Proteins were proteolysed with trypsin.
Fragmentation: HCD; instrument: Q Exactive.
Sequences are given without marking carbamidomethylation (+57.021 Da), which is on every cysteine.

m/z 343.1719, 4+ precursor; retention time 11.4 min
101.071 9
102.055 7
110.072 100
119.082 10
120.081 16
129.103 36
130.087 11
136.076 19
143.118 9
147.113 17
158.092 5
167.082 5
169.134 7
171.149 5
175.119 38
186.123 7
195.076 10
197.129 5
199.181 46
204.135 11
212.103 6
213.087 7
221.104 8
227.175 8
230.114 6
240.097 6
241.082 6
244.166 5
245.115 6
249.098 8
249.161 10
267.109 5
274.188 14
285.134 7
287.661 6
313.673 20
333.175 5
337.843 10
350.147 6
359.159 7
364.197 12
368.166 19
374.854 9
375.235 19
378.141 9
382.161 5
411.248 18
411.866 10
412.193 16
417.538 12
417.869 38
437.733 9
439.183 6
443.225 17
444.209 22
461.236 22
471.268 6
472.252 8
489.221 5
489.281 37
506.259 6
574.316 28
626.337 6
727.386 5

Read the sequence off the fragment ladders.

Precursor record: m/z 343.1719 | charge 4+ | neutral mass 1368.658 Da.

y series, read from the C-terminus, beginning at water plus a proton (19.018):
y1 175.119: +156.101 = R
y2 274.188: +99.069 = V
y3 375.235: +101.047 = T
y4 489.281: +114.046 = N
y5 626.337: +137.056 = H
y6 727.386: +101.049 = T
From: last y ion; to: whole peptide (MH+); difference: 642.28 = a stretch of undetermined residues

Here is the b series, read from the N-terminus and starting from a proton (1.007):
b2 230.114: +229.107 = a gap that may be Q + T (this step gives no order)
b3 359.159: +129.045 = E

Joining the ladders at b 359.159 and y 727.386: 284.13 = a gap that may be F + H (this step gives no order)

Result: <229.107>E<284.13>THNTVR, incomplete where a mass is shown.

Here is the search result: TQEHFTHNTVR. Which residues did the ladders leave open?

229.107 Da is TQ, whose residues add up to 229.106.
284.13 Da is HF, whose residues add up to 284.127.
The whole peptide comes to 1368.653 Da, against 1368.658 measured.

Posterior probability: 99%
Ions assigned: 175.119 y1; 274.188 y2; 375.235 y3; 489.281 y4; 626.337 y5; 313.673 y5^2; 727.386 y6; 364.197 y6^2; 437.733 y7^2; 506.259 y8^2; 337.843 y8^3; 230.114 b2; 359.159 b3; 158.092 y1-17; 471.268 y4-18; 472.252 y4-17; 212.103 b2-18; 213.087 b2-17; 240.097 b4-17^2; 489.221 b8-18^2; 101.071 imm Q; 102.055 imm E; 110.072 imm H; 120.081 imm F